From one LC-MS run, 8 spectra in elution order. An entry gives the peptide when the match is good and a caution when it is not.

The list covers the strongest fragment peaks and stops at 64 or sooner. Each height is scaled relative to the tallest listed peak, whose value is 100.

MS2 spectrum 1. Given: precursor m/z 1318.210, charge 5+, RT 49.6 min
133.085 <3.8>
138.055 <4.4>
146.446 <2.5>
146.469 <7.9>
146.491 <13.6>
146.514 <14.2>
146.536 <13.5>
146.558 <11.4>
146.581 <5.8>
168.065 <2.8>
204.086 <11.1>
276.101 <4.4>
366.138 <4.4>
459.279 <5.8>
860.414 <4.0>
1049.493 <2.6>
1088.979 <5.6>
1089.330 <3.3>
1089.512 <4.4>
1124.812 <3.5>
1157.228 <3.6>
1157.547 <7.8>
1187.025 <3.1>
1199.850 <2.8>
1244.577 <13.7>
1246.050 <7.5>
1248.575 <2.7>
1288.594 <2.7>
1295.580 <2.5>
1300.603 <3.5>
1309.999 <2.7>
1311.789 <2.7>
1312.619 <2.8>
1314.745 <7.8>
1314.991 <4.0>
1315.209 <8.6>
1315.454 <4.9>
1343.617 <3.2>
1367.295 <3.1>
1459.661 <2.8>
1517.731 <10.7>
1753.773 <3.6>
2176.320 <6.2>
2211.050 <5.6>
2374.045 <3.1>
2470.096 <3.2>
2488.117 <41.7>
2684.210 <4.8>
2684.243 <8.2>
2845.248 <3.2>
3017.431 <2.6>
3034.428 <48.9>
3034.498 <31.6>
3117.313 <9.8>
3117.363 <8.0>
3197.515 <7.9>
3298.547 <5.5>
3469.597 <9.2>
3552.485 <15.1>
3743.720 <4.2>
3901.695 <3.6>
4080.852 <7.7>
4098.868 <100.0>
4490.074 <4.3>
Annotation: none
Proposed peptide: none found

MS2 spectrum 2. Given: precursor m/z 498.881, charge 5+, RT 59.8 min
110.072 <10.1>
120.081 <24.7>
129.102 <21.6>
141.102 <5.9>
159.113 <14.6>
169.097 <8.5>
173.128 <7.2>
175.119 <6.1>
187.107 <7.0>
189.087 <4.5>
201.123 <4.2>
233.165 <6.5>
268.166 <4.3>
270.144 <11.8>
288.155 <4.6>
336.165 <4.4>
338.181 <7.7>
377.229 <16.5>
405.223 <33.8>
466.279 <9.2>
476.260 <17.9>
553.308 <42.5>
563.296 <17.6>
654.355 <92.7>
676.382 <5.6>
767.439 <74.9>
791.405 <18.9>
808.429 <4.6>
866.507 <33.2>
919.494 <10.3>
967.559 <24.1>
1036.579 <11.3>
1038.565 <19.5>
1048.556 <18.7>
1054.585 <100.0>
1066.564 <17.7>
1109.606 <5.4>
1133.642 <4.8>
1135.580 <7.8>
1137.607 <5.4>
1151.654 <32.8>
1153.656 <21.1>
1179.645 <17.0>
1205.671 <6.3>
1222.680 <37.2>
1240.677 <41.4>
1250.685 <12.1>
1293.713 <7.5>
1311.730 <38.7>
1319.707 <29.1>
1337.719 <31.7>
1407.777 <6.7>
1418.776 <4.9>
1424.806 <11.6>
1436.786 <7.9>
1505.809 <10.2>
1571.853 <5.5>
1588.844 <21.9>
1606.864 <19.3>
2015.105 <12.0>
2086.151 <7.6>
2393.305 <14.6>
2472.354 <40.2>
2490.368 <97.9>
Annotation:
| m/z | ion |
|---|---|
| 110.072 | Imm-H |
| 120.081 | Imm-F |
| 141.102 | a2 |
| 159.113 | int(SV-CO) |
| 169.097 | b2 |
| 173.128 | int(SL-CO) |
| 175.119 | y1 |
| 187.107 | int(SV) |
| 189.087 | int(ST) |
| 201.123 | int(SL) |
| 268.166 | b3 |
| 270.144 | int(VST-H2O) |
| 288.155 | int(VST) |
| 338.181 | y2 |
| 377.229 | a4 |
| 405.223 | b4 |
| 466.279 | y3 |
| 476.260 | b5 |
| 553.308 | y4 |
| 563.296 | b6 |
| 654.355 | y5 |
| 676.382 | b7 |
| 767.439 | y6 |
| 791.405 | b8 |
| 866.507 | y7 |
| 919.494 | b9 |
| 967.559 | y8 |
| 1036.579 | y9-H2O |
| 1038.565 | a10 |
| 1048.556 | b10-H2O |
| 1054.585 | y9 |
| 1066.564 | b10 |
| 1151.654 | a11 |
| 1153.656 | y10 |
| 1179.645 | b11 |
| 1222.680 | y11-H2O |
| 1240.677 | y11 |
| 1250.685 | b12 |
| 1293.713 | y12-H2O |
| 1311.730 | y12 |
| 1319.707 | b13-H2O |
| 1337.719 | b13 |
| 1407.777 | y13-NH3 |
| 1418.776 | b14-H2O |
| 1424.806 | y13 |
| 1436.786 | b14 |
| 1505.809 | b15-H2O |
| 1606.864 | b16-H2O |
| 2015.105 | y18 |
| 2086.151 | y19 |
| 2393.305 | y22 |
| 2490.368 | precursor |
Proposed peptide: PAVHASLDKFLASVSTVLTSKYR (prob. 99%)

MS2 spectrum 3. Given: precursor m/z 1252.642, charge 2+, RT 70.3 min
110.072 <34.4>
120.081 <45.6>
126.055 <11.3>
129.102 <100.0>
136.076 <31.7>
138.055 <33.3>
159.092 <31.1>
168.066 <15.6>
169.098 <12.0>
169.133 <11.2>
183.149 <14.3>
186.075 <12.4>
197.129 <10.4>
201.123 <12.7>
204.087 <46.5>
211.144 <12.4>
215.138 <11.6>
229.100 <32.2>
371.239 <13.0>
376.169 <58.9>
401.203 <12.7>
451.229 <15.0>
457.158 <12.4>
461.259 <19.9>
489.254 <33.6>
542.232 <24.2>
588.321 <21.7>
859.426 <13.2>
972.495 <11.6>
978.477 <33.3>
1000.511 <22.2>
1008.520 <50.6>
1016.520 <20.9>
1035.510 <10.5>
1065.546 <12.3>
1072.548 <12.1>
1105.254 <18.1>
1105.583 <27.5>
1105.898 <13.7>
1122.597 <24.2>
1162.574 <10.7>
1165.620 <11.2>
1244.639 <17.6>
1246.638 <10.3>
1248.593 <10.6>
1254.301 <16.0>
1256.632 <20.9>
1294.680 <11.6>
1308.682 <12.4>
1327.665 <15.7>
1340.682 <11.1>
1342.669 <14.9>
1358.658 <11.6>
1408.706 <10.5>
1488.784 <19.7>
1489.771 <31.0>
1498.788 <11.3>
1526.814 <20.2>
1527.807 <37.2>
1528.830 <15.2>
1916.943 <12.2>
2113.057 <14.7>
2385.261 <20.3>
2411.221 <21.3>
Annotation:
| m/z | ion |
|---|---|
| 120.081 | Imm-F |
| 215.138 | y2-H2O |
| 229.100 | b2 |
| 376.169 | b3 |
| 461.259 | a4 |
| 489.254 | b4 |
| 588.321 | b5 |
| 978.477 | y9 |
| 1008.520 | y19²⁺ |
| 1016.520 | b9 |
| 1488.784 | y14 |
| 1526.814 | b14 |
| 1527.807 | b14 13C |
Proposed peptide: PMFIVNTNVPRASVPDGFLSELT (prob. 90%)

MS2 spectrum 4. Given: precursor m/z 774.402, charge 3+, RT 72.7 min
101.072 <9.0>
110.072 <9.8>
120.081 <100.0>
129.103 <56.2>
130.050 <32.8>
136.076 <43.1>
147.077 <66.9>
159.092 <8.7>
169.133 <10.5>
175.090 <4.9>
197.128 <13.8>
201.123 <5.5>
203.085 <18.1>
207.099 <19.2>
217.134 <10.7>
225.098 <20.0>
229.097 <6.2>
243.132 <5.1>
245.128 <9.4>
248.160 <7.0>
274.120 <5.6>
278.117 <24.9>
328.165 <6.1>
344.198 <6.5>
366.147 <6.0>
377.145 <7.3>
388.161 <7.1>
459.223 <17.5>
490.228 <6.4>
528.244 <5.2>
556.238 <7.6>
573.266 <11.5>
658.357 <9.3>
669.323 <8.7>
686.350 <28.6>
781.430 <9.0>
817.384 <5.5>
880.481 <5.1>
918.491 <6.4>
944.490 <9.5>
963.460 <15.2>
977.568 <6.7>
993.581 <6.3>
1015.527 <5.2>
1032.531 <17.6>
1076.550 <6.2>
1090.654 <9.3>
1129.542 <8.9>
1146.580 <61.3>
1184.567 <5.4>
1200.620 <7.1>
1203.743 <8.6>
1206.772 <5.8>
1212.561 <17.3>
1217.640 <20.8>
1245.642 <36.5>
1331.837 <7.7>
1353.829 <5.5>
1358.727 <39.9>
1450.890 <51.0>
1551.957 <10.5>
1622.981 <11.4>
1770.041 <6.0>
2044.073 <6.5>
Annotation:
| m/z | ion |
|---|---|
| 101.072 | Imm-Q |
| 120.081 | Imm-F |
| 130.050 | y1-NH3 |
| 136.076 | Imm-Y |
| 147.077 | y1 |
| 169.133 | int(PV-CO) |
| 175.090 | a2 |
| 197.128 | int(PV) |
| 201.123 | int(IS) |
| 203.085 | b2 |
| 278.117 | y2 |
| 328.165 | int(VNN) |
| 344.198 | int(PVF) |
| 366.147 | b3 |
| 377.145 | int(FDN) |
| 459.223 | int(PVFD) |
| 490.228 | int(FDNL) |
| 573.266 | int(PVFDN) |
| 686.350 | int(PVFDNL) |
| 918.491 | b8 |
| 963.460 | y8 |
| 1032.531 | b9 |
| 1076.550 | y9 |
| 1129.542 | b10-NH3 |
| 1146.580 | b10 |
| 1217.640 | a11 |
| 1245.642 | b11 |
| 1358.727 | b12 |
| 2044.073 | b18 |
Proposed peptide: MAYPRISVNNVLPVFDNLMQ (prob. 90%)

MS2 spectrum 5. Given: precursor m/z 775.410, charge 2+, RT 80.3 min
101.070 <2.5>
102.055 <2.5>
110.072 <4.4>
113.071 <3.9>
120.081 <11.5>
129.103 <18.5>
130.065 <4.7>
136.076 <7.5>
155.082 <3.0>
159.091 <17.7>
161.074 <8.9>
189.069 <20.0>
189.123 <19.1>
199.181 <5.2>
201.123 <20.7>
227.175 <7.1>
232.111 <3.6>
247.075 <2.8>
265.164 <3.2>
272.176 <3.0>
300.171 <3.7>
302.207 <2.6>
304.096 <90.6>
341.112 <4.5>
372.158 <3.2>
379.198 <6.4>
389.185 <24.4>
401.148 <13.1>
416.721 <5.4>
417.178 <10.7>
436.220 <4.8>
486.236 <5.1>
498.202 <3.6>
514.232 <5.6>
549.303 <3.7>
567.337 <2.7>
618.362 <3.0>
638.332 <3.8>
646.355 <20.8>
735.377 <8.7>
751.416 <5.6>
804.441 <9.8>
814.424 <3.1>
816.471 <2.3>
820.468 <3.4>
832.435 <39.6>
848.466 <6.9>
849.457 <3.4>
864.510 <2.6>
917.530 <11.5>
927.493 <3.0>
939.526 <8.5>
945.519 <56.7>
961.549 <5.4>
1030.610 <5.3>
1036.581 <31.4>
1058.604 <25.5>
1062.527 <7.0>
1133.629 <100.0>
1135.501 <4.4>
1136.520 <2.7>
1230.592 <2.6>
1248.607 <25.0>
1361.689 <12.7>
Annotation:
| m/z | ion |
|---|---|
| 155.082 | int(GP) |
| 159.091 | Imm-W |
| 161.074 | a2 |
| 189.069 | b2 |
| 189.123 | y2 |
| 199.181 | int(IL-CO) |
| 227.175 | int(IL) |
| 247.075 | int(MD) |
| 272.176 | int(LW-CO) |
| 300.171 | int(LW) |
| 302.207 | y3 |
| 304.096 | b3 |
| 379.198 | int(PPPS) |
| 389.185 | a4 |
| 417.178 | b4 |
| 436.220 | int(PPPSG) |
| 486.236 | a5 |
| 514.232 | b5 |
| 549.303 | int(PPSGPL) |
| 638.332 | int(PSGPLW) |
| 939.526 | y9 |
| 1036.581 | y10 |
| 1062.527 | b11 |
| 1133.629 | y11 |
| 1230.592 | b12-H2O |
| 1248.607 | b12 |
| 1361.689 | b13 |
Proposed peptide: GMDIPPPSGPLWILG (prob. 99%)

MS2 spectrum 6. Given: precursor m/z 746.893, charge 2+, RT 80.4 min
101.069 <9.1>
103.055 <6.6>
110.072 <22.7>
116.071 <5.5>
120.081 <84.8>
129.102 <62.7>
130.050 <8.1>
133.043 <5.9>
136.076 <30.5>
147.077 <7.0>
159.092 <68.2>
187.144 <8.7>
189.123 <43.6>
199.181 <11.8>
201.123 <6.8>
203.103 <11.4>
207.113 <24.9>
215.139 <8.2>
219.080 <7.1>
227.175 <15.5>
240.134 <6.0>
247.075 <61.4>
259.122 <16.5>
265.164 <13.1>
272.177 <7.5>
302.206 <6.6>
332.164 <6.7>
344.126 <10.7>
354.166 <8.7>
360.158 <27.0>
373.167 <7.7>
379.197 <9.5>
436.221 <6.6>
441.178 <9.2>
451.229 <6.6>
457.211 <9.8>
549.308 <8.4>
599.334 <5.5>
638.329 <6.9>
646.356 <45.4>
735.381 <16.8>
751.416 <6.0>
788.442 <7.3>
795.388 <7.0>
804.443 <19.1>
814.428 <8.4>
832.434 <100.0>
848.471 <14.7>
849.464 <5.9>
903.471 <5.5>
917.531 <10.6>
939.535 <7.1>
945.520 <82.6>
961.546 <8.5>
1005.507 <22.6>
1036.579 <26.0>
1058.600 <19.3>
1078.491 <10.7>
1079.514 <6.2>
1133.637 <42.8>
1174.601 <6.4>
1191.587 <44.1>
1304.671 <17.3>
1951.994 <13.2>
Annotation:
| m/z | ion |
|---|---|
| 159.092 | Imm-W |
| 189.123 | y2 |
| 219.080 | a2 |
| 247.075 | b2 |
| 302.206 | y3 |
| 332.164 | a3 |
| 360.158 | b3 |
| 379.197 | int(PPPS) |
| 436.221 | int(PPPSG) |
| 457.211 | b4 |
| 638.329 | int(PSGPLW) |
| 939.535 | y9 |
| 1005.507 | b10 |
| 1036.579 | y10 |
| 1133.637 | y11 |
| 1191.587 | b11 |
| 1304.671 | b12 |
Proposed peptide: MDIPPPSGPLWILG (prob. 90%)

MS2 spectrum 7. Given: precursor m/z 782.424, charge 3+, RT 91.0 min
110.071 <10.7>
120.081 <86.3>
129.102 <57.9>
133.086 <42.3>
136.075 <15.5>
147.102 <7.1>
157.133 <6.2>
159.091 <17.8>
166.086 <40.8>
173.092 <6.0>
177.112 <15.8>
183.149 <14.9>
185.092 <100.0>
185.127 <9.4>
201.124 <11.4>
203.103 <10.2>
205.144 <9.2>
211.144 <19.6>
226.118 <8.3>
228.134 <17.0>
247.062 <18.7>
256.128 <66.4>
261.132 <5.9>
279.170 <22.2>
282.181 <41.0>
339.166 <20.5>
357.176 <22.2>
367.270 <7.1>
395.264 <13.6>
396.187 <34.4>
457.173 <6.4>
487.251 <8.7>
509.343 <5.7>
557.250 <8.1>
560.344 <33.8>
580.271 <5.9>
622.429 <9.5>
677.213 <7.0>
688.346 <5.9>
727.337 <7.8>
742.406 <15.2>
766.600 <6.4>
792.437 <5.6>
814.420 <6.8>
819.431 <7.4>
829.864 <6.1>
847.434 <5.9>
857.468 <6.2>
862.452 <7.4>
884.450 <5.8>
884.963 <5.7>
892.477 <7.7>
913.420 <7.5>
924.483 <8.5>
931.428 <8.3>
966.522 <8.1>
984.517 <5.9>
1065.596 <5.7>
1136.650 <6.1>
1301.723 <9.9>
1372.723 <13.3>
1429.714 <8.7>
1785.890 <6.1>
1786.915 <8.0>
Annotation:
| m/z | ion |
|---|---|
| 120.081 | Imm-F |
| 157.133 | int(LA-CO) |
| 159.091 | Imm-W |
| 166.086 | y1 |
| 173.092 | int(AT) |
| 183.149 | int(PL-CO) |
| 185.092 | b2 |
| 185.127 | int(LA) |
| 211.144 | int(PL) |
| 228.134 | a3 |
| 256.128 | b3 |
| 279.170 | y2 |
| 282.181 | int(PLA) |
| 339.166 | b4-H2O |
| 357.176 | b4 |
| 395.264 | int(PLAL) |
| 396.187 | b5-H2O |
| 560.344 | y5 |
| 580.271 | b7-H2O |
| 688.346 | int(PSFWLG) |
| 727.337 | b8-H2O |
| 792.437 | y14-NH3²⁺ |
| 884.450 | b17-H2O²⁺ |
| 913.420 | b9-H2O |
| 931.428 | b9 |
Proposed peptide: [Acetyl]-AAATGPSFWLGNETLKVPLALF (prob. 90%)

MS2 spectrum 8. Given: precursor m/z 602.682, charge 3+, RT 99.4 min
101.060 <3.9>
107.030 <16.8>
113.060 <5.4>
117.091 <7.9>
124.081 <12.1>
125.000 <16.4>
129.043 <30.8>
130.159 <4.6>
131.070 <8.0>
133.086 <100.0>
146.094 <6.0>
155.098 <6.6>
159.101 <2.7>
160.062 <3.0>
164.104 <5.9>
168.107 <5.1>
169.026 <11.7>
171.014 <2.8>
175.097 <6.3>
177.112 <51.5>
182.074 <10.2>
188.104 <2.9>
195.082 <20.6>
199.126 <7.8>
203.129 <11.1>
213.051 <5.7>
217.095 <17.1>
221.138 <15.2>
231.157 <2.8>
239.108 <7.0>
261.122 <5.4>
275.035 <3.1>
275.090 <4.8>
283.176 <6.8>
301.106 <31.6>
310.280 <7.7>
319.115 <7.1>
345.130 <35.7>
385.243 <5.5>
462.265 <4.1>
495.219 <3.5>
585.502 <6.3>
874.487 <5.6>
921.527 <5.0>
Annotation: none
Proposed peptide: no reliable match

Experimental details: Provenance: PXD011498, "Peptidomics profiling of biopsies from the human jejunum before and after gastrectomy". The origin of the sample is Homo sapiens. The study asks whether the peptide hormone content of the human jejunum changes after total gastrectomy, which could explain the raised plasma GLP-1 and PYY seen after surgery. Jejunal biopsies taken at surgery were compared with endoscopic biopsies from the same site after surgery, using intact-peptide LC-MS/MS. The sample: material: jejunum biopsy tissue; extract: peptides, guanidine HCl homogenate, acetonitrile precipitation, HLB solid phase extraction, reduced and alkylated. Protease treatment was omitted before the peptides were measured. Spectrometer: Q Exactive.